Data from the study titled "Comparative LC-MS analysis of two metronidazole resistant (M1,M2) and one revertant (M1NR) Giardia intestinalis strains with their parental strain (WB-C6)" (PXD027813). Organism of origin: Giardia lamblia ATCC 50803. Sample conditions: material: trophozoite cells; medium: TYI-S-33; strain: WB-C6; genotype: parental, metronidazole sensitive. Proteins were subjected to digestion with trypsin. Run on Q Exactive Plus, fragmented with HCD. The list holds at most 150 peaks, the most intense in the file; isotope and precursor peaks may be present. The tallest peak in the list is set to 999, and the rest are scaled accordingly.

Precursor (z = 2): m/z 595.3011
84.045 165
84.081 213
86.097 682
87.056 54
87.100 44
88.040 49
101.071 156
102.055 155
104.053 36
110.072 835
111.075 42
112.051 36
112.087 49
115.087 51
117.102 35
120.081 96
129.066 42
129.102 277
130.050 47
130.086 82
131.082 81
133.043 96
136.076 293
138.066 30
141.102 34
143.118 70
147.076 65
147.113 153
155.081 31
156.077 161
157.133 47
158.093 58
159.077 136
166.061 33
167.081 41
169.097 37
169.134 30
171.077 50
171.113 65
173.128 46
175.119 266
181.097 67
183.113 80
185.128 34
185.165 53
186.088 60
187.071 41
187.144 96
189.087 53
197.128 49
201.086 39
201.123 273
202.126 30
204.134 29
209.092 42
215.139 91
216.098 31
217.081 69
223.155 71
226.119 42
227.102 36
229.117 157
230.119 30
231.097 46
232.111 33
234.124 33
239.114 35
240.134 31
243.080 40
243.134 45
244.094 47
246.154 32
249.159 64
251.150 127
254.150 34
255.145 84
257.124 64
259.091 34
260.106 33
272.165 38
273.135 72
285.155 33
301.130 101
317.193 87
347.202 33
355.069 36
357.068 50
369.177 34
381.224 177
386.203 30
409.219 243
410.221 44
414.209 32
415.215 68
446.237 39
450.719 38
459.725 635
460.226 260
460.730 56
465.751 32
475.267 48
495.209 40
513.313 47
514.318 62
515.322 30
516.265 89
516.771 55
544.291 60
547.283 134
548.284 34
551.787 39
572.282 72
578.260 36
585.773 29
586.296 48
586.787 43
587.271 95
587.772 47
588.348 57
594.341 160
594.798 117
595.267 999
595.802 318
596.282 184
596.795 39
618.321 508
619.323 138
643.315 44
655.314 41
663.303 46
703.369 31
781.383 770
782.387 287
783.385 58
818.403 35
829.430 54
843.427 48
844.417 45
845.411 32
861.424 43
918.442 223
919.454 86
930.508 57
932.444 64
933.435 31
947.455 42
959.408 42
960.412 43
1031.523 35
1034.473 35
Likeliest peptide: SALHYATEAAR [firm, 99%]
Mods: none
Formula: C51H80N16O17
Monoisotopic mass: 1188.5887 Da
Precursor mass error: -0.9 ppm
Bonds covered: 10 of 10
From protein: Ankyrin repeat protein 1 (GL50803_009720, A8B5M0)
Position in protein: 995-1005
Organism: Giardia intestinalis
Observed mass: 1188.588 Da
Residues the ladder does not order: none
Matched peaks:
- 175.12: y1
- 246.15: y2
- 317.19: y3
- 446.24: y4
- 547.28: y5
- 618.32: y6
- 781.38: y7
- 918.44: y8
- 459.73: y8++
- 1031.52: y9
- 516.27: y9++
- 551.79: y10++
- 159.08: b2
- 409.22: b4
- 572.28: b5
- 643.32: b6
- 158.09: y1-NH3
- 450.72: y8-H2O++
- 254.15: b3-H2O
- 131.08: a2
- 381.22: a4
- 544.29: a5
- 586.30: precursor-H2O++
- 586.79: precursor-NH3++
- 157.13: int. AL-CO
- 185.13: int. AL
- 201.09: int. EA
- 223.16: int. LH-CO
- 231.10: int. TE
- 251.15: int. LH
- 273.14: int. HY-CO
- 301.13: int. HY
- 84.05: imm E-H2O
- 86.10: imm L/I
- 102.06: imm E
- 110.07: imm H
- 112.09: imm R-NH3
- 136.08: imm Y
- 87.10: imm L/I iso1
- 111.08: imm H iso1
- 410.22: b4 iso1
- 460.23: y8++ iso1
- 460.73: y8++ iso2
- 516.77: y9++ iso1
- 548.28: y5 iso1
- 619.32: y6 iso1
- 782.39: y7 iso1
- 783.39: y7 iso2
Probably mixed in: QMNDDIQTAR (2+), giving b2 260.11, y3 347.20, y5 588.35, y6 703.37, y7 818.40, y8 932.44